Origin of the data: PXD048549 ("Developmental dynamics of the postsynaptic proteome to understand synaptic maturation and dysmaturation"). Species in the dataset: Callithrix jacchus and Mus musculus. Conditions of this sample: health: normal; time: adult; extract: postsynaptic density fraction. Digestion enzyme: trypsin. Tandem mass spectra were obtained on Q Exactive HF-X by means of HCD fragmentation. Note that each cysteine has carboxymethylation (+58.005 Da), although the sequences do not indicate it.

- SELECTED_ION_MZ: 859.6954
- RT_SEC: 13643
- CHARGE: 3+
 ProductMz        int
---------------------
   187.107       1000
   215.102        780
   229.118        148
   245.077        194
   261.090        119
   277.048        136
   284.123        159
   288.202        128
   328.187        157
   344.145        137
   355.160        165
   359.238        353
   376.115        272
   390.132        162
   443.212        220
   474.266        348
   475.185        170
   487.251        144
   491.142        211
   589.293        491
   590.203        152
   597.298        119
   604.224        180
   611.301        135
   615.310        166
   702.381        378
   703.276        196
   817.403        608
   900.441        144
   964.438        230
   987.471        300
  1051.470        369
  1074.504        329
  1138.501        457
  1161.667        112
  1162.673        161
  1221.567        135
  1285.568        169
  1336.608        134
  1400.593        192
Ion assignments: 288.20 [y2] | 359.24 [y3] | 474.27 [y4] | 589.29 [y5] | 702.38 [y6] | 817.40 [y7] | 964.44 [y8] | 1051.47 [y9] | 1138.50 [y10] | 1285.57 [y11] | 1400.59 [y12] | 215.10 [b2] | 328.19 [b3] | 443.21 [b4] | 604.22 [b5] | 900.44 [y8-CH4SO] | 987.47 [y9-CH4SO] | 1074.50 [y10-CH4SO] | 1221.57 [y11-CH4SO] | 187.11 [a2] | 229.12 [LD internal] | 245.08 [DE internal] | 261.09 [CV internal] | 277.05 [DC internal] | 344.15 [VDE internal] | 376.12 [DCV internal] | 390.13 [LDC internal] | 475.19 [DCVV internal] | 491.14 [DEMD internal]
Top candidate: DVLDCVVDEMDFSSM(ox)DLDDALR
Chance of being right: 99%
Also possible: none
Molecular formula: C105H165N25O44S3
Calculated monoisotopic mass: 2576.0604 Da
Bond coverage: 15 of 21
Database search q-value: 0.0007